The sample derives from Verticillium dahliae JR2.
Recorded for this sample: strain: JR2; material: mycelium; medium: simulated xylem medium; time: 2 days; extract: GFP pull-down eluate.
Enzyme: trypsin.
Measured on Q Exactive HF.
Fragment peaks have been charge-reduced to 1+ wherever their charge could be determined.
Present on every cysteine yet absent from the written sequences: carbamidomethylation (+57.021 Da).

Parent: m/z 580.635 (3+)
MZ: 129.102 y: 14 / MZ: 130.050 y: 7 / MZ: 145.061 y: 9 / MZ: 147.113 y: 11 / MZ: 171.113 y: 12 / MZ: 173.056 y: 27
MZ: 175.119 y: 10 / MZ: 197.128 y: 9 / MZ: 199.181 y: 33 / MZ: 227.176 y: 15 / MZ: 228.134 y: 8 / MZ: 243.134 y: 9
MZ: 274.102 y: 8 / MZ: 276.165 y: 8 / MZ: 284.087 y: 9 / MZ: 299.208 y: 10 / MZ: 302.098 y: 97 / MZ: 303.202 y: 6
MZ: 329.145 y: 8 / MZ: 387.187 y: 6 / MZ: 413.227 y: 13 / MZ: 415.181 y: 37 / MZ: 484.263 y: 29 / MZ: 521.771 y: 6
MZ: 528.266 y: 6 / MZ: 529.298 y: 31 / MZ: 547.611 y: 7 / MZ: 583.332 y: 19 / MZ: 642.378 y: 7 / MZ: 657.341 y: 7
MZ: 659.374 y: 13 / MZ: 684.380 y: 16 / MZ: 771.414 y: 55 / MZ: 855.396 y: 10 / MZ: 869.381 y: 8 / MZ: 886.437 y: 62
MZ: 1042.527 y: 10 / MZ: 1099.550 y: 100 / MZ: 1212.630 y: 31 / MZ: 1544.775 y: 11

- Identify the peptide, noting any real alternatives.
  - DGEIIIGGVDSTVAHTR | very strong

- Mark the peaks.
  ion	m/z
a2	145.061
int. IG	171.113
b2	173.056
y1	175.119
int. II-CO	199.181
int. II	227.176
int. IGG	228.134
int. EI	243.134
a3	274.102
y2	276.165
b3-H2O	284.087
b3	302.098
int. GGVD	329.145
a4	387.187
y3	413.227
b4	415.181
y4	484.263
y10²⁺	521.771
b5	528.266
y5	583.332
y6	684.380
y7	771.414
y8	886.437
y10	1042.527
y11	1099.550
y12	1212.630

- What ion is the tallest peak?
  m/z 1099.550 is identified as y11, representing the last 11 residues (GGVDSTVAHTR), charge 1+.

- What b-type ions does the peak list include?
  b2, b3, b4 and b5.

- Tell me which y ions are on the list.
  y1, y2, y3, y4, y5, y6, y7, y8, y10, y11 and y12.

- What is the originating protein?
  Histone H4 (VDGE_00524, A0A444S8Z6), residues 262 to 278 (not unique: other genes encoding it, 1).